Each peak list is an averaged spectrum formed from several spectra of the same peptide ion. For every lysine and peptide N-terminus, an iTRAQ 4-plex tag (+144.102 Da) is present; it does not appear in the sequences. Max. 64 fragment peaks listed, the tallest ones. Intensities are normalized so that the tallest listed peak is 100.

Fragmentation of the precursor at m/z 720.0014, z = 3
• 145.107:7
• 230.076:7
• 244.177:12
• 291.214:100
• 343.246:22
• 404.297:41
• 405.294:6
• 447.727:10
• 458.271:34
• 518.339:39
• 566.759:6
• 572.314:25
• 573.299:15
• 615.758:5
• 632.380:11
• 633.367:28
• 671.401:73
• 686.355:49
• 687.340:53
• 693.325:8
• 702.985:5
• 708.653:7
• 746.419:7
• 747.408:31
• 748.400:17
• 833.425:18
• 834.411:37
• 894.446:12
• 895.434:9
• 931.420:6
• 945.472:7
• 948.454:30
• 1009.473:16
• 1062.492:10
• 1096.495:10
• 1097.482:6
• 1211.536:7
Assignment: VVDNNFNNSDMNNNMK, probability 0.99
PTMs: only the fixed ones | Chemical formula: C82[13C]6H140N26[15N]2O31S2 | Share of listed intensity explained: 35% | Cleavages seen: 8 of 15
Peak assignments: 145.107 [whole tag], 244.177 [b(1)], 291.214 [y(1)], 343.246 [b(2)], 458.271 [b(3)], 572.314 [b(4)], 686.355 [b(5)], 833.425 [b(6)], 1097.482 [y(8)]

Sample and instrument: Species of origin: Plasmodium falciparum. Which fragmentation method? HCD.